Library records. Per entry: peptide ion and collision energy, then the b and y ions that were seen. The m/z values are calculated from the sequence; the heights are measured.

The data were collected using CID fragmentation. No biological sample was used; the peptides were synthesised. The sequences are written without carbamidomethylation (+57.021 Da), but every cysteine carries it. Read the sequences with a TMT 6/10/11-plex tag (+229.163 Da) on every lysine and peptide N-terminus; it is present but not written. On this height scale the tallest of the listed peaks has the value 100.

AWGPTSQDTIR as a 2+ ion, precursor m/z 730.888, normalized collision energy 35
(1072.526,100) = b8
(974.490,78) = y9
(1160.569,75) = y10
(389.251,66) = y3
(487.287,43) = b2
(301.207,39) = b1
(917.469,37) = y8
(544.308,31) = b3
(1286.658,20) = b10
(1173.574,17) = b9
(459.238,16) = y8++
(957.499,15) = b7
(742.409,14) = b5
(829.441,10) = b6
(719.368,7) = y6
(487.749,6) = y9++
(504.278,6) = y4
(288.203,4) = y2
(632.336,4) = y5
(820.416,4) = y7
(641.361,2) = b4
(580.788,1) = y10++

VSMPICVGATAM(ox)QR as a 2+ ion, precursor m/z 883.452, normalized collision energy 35
(1219.592,100) = y11
(547.311,85) = b3
(416.271,51) = b2
(1437.665,47) = y13
(329.239,34) = b1
(1016.547,27) = b7
(757.448,23) = b5
(750.356,22) = y7
(917.479,22) = b6
(1009.455,17) = y9
(1144.606,14) = b9
(1350.633,12) = y12
(1245.653,11) = b10
(1073.568,8) = b8
(1316.690,8) = b11
(1591.784,7) = b13
(622.298,5) = y5
(1122.539,5) = y10
(693.335,4) = y6
(1463.726,4) = b12
(303.178,3) = y2
(521.250,3) = y4
(450.213,2) = y3
(675.820,1) = y12++
(719.336,1) = y13++

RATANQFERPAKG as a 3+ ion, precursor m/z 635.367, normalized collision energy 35
(601.387,100) = y4
(759.915,67) = y12++
(379.248,33) = y5++
(574.307,27) = b8++
(652.357,16) = b9++
(1147.606,15) = b8
(436.251,12) = b6++
(724.396,11) = y11++
(386.271,8) = b1
(433.297,8) = y2
(504.334,7) = y3
(509.785,7) = b7++
(673.873,7) = y10++
(301.197,6) = y4++
(743.436,6) = b5
(517.303,5) = y7++
(871.495,5) = b6
(581.333,4) = y8++
(638.354,4) = y9++
(443.769,3) = y6++
(457.308,3) = b2
(1018.563,3) = b7
(372.222,2) = b5++
(558.356,2) = b3
(700.883,2) = b10++
(757.488,2) = y5
(736.402,1) = b11++
(886.531,1) = y6

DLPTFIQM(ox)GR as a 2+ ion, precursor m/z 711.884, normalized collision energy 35
(345.197,100) = b1
(458.281,77) = b2
(965.487,69) = y8
(916.534,38) = b6
(803.450,31) = b5
(1078.571,31) = y9
(1044.593,23) = b7
(656.382,8) = b4

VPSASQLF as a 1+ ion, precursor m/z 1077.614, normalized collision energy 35
(749.383,100) = y7
(912.535,77) = b7
(799.451,59) = b6
(584.361,32) = b4
(671.393,14) = b5
(329.239,13) = b1
(513.323,6) = b3
(426.291,2) = b2
(407.229,1) = y3
(652.330,1) = y6

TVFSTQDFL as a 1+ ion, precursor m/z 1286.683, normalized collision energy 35
(1008.520,100) = b7
(577.355,31) = b3
(430.286,21) = b2
(893.493,21) = b6
(664.387,19) = b4
(1155.588,19) = b8
(765.434,17) = b5